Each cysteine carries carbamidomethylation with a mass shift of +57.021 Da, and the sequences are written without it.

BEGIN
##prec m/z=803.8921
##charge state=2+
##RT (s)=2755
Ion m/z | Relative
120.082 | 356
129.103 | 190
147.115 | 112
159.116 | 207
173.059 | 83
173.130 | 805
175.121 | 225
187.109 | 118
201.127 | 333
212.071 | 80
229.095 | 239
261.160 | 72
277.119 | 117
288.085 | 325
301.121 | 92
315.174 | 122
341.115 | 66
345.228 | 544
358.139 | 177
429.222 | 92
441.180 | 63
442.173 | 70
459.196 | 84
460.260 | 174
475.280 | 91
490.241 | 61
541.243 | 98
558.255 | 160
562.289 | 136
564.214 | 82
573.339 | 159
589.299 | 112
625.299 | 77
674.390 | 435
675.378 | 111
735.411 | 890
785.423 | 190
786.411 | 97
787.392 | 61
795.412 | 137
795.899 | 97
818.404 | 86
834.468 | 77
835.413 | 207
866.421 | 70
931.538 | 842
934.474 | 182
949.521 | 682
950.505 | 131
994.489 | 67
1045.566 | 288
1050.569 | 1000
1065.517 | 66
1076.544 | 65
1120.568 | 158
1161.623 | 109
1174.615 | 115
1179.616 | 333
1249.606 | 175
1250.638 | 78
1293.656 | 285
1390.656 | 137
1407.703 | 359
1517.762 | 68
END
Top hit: SVDGQWVCISDVNK
Match confidence: high
Runners-up: n/a
PTMs: only the fixed ones; Molecular formula: C68H107N19O24S; Explained intensity: 11%; Cleavages seen: 8 of 13; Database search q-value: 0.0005; Source protein: Protein SEC13 homolog (SEC13, P55735); Species: Homo sapiens; Order taken from the database: S1-V2, D3-Q5, S10-V12
Peaks accounted for: y1-H2O (129.103) | y1 (147.115) | a2 (159.116) | b2 (187.109) | y2 (261.160) | y5 (562.289) | y6 (675.378) | y7 (835.413) | y8 (934.474) | y9 (1120.568)

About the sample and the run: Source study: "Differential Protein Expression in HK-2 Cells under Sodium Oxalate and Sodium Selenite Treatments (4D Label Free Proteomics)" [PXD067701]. Sample species: Homo sapiens. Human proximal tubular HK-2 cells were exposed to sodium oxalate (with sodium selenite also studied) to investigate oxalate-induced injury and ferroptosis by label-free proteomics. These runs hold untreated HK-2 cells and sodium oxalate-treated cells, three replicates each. Conditions of this sample: strain: HK-2; material: cells. Proteins were proteolysed with trypsin. Tandem mass spectra were obtained on Q Exactive by means of HCD fragmentation.